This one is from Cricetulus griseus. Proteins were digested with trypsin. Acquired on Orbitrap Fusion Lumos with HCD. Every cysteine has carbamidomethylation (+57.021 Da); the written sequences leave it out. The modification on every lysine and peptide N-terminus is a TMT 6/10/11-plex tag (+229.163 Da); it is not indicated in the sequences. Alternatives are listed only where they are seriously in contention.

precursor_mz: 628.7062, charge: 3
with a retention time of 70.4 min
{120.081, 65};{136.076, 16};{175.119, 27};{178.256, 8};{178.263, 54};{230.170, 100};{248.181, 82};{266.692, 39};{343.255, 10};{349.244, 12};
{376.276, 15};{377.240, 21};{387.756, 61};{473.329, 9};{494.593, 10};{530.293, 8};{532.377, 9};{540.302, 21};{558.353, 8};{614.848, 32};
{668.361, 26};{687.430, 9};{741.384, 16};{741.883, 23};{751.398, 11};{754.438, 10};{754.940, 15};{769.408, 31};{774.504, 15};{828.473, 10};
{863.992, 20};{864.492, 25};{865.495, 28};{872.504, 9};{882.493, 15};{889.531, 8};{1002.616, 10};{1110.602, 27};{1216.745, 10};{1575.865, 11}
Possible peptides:
1) FYQTLLDLEKR (99%)
Modifications: only the fixed ones
Error: +2.4 ppm
Backbone bonds with an ion: 9 of 10
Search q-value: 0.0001
Taxon: Cricetulus griseus
Residues the ladder does not order: L8-E9
Marked peaks:
{120.081, 65} (imm F);{136.076, 16} (imm Y);{175.119, 27} (y1);{178.256, 8} (?);{178.263, 54} (?);{230.170, 100} (intact tag);{248.181, 82} (?);{266.692, 39} (y2^2);{343.255, 10} (?);{349.244, 12} (a1);
{376.276, 15} (?);{377.240, 21} (b1);{387.756, 61} (y4^2);{473.329, 9} (?);{494.593, 10} (?);{530.293, 8} (?);{532.377, 9} (y2);{540.302, 21} (b2);{558.353, 8} (y7^2);{614.848, 32} (?);
{668.361, 26} (b3);{687.430, 9} (?);{741.384, 16} (?);{741.883, 23} (?);{751.398, 11} (b4-18);{754.438, 10} (y10^2);{754.940, 15} (y10^2 13C);{769.408, 31} (b4);{774.504, 15} (y4);{828.473, 10} (?);
{863.992, 20} (?);{864.492, 25} (?);{865.495, 28} (?);{872.504, 9} (y5-17);{882.493, 15} (b5);{889.531, 8} (y5);{1002.616, 10} (y6);{1110.602, 27} (b7);{1216.745, 10} (y8);{1575.865, 11} (?)